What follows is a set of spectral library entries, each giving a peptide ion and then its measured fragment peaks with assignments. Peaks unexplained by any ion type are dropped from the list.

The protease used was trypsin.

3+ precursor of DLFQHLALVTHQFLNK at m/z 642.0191
1695.931 [20] y14
1550.826 [27] b13
1531.838 [25] y13-NH3
1420.804 [54] y12
1403.751 [44] b12
1283.745 [14] y11
1170.663 [42] y10
1138.631 [12] b10
1120.616 [13] b10-H2O
1099.625 [14] y9
1037.579 [18] b9
986.544 [19] y8
887.475 [41] y7
825.426 [46] b7
786.426 [18] y6
754.387 [30] b6
649.365 [24] y5
638.346 [12] b11++
632.342 [15] y5-NH3
521.307 [17] y4
510.293 [18] b9-H2O++
413.193 [17] int. FQH
325.185 [14] y5++
276.135 [18] int. FQ
266.125 [12] int. QH
261.154 [31] y2
251.150 [19] int. HL
244.128 [13] y2-NH3
229.118 [42] b2
223.155 [12] int. HL-CO
201.122 [100] a2
147.112 [30] y1
129.101 [66] y1-H2O
120.081 [94] Imm-F
110.071 [76] Imm-H
Confidence: secure, 99%

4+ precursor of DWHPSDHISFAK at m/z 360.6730
1138.568 [24] y10
1001.508 [43] y9
565.335 [13] y5
452.252 [39] y4
439.173 [8] b3
437.177 [21] int. HPSD
201.123 [5] y2-NH3
147.113 [39] y1
120.080 [49] Imm-F
110.071 [100] Imm-H
Confidence: secure, 99%

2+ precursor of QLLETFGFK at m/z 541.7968
936.494 [17] b8
841.448 [100] y7
771.407 [30] b7-H2O
728.360 [77] y6
710.352 [22] y6-H2O
599.312 [67] y5
498.272 [25] y4
467.245 [28] b4-NH3
421.228 [11] y7++
351.203 [25] y3
294.181 [17] y2
224.139 [21] b2-H2O
214.153 [35] a2
120.081 [68] Imm-F
Confidence: secure, 99%

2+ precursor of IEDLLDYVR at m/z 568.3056
1022.515 [55] y8
1004.501 [9] y8-H2O
893.473 [100] y7
876.450 [4] y7-NH3
778.446 [33] y6
665.362 [36] y5
552.278 [24] y4
437.252 [25] y3
420.226 [2] y3-NH3
358.161 [22] b3
342.203 [2] int. DLL
279.098 [1] int. DY
274.188 [3] y2
257.160 [3] y2-NH3
243.134 [17] b2
215.139 [38] a2
175.120 [13] y1
136.075 [7] Imm-Y
102.055 [5] Imm-E
Confidence: secure, 99%

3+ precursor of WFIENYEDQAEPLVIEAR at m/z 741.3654
1240.656 [4] y11
1097.474 [5] b8
997.568 [10] y9
982.440 [7] b7
926.532 [14] y8
853.387 [8] b6
836.364 [5] b6-NH3
797.488 [100] y7
700.439 [10] y6
690.324 [6] b5
587.353 [24] y5
576.284 [5] b4
488.284 [15] y4
447.243 [4] b3
375.198 [4] y3
334.155 [9] b2
310.213 [5] int. PLV
306.161 [7] a2
246.158 [11] y2
229.130 [3] y2-NH3
175.119 [5] y1
159.091 [7] Imm-W
136.076 [14] Imm-Y
120.080 [22] Imm-F
102.055 [14] Imm-E
Confidence: secure, 99%

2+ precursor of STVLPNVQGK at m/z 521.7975
854.513 [8] y8
755.443 [22] y7
642.354 [83] y6
545.306 [5] y5
439.231 [8] int. PNVQ
431.262 [5] y4
332.193 [8] y3
288.160 [10] b3
270.145 [37] b3-H2O
189.086 [13] b2
161.092 [7] a2
129.101 [100] y1-H2O
Confidence: secure, 99%